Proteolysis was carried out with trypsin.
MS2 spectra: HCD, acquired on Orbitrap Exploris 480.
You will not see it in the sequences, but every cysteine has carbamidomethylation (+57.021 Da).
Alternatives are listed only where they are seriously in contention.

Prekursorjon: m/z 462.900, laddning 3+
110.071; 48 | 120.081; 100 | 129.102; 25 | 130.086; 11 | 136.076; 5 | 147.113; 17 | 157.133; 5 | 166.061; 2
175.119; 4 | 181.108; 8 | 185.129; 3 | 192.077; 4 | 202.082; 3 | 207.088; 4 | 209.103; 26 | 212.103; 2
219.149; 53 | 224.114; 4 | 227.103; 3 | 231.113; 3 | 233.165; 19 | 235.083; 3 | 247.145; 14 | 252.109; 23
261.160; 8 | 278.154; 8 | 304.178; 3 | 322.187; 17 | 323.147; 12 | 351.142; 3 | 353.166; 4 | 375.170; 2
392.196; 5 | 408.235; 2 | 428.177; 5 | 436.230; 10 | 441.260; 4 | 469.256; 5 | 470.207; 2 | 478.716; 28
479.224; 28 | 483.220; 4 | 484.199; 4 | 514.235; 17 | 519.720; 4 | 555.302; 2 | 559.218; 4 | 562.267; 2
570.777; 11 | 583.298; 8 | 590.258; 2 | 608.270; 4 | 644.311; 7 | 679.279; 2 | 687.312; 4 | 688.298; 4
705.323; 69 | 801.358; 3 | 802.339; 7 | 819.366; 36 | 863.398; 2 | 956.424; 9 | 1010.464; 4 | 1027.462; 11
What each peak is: [(110.071, "H immonium"), (120.081, "F immonium"), (129.102, "y1-18"), (130.086, "y1-17"), (147.113, "y1"), (157.133, "int IA-28"), (181.108, "int AH-28"), (185.129, "int IA"), (202.082, "int SN"), (209.103, "int AH"), (212.103, "int NP"), (219.149, "a2"), (224.114, "int HN-28"), (227.103, "int PE"), (231.113, "y4-18^2+"), (233.165, "int FI-28"), (247.145, "b2"), (252.109, "int HN"), (261.160, "int FI"), (278.154, "y2"), (322.187, "int IAH"), (323.147, "int AHN"), (353.166, "y6^2+"), (375.170, "y3-17"), (392.196, "y3"), (428.177, "int NPES"), (436.230, "int IAHN"), (469.256, "int FIAH"), (470.207, "y8-17^2+"), (478.716, "y8^2+"), (479.224, "y4"), (514.235, "y9^2+"), (559.218, "int PESNM"), (562.267, "y10-17^2+"), (570.777, "y10^2+"), (590.258, "y5-18"), (608.270, "y5"), (644.311, "y11^2+"), (687.312, "y6-18"), (688.298, "y6-17"), (705.323, "y6"), (801.358, "y7-18"), (802.339, "y7-17"), (819.366, "y7"), (956.424, "y8"), (1027.462, "y9")]
Leading candidate: VFIAHNPESNMK
How sure: 99%
Modifications: none
Chemical formula: C61H95N17O18S
Backbone bonds with an ion: 11 of 11
Precursor neutral mass: 1385.678 Da
Stretches of unproven order: none